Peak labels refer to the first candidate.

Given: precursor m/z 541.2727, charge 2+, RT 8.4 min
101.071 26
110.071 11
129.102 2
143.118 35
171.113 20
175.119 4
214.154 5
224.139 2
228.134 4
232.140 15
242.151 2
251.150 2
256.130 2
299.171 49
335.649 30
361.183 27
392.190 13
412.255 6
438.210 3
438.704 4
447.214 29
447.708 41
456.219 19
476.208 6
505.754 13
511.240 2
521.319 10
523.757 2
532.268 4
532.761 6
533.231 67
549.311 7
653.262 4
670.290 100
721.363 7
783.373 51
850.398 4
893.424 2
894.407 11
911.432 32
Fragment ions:
  175.119 y1 +R
  232.140 y2 +G
  361.183 y3 +E
  476.208 y4 +D
  533.231 y5 +G
  670.290 y6 +H
  335.649 y6++
  783.373 y7 +L
  392.190 y7++
  911.432 y8 +Q
  456.219 y8++
  505.754 y9++ +V
  171.113 b2 +AV
  299.171 b3 +Q
  412.255 b4 +L
  549.311 b5 +H
  721.363 b7 +GD
  850.398 b8 +E
  653.262 y6-NH3
  893.424 y8-H2O
  894.407 y8-NH3
  447.214 y8-H2O++
  447.708 y8-NH3++
  143.118 a2
  521.319 a5
  532.268 prec-H2O++
  532.761 prec-NH3++
  214.154 int(QL-CO)
  228.134 int(VQ)
  242.151 int(QL)
  251.150 int(LH)
  101.071 immonium Q
  110.071 immonium H
Top candidate: AVQLHGDEGR
Conf.: confident, 99%
Next best: none found
PTMs: none | Molecular formula: C44H72N16O16 | Calculated monoisotopic mass: 1080.5312 Da | Bond coverage: 9 of 9 | Protein: PpiC-type peptidyl-prolyl cis-trans isomerase (Amuc_0289, B2UMS5) | Position in protein: 46-55 | Species: Akkermansia muciniphila | Precursor neutral mass: 1080.531 Da | Residues whose order the peaks leave open: none

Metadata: Taxon: Akkermansia muciniphila ATCC BAA-835. Recorded for this sample: strain: MucT (ATCC BAA-835); material: cells; medium: basal medium; treatment: vehicle control; time: 21 h. Digestion was done with trypsin. Fragment spectra were generated by HCD and measured on Orbitrap Exploris 480.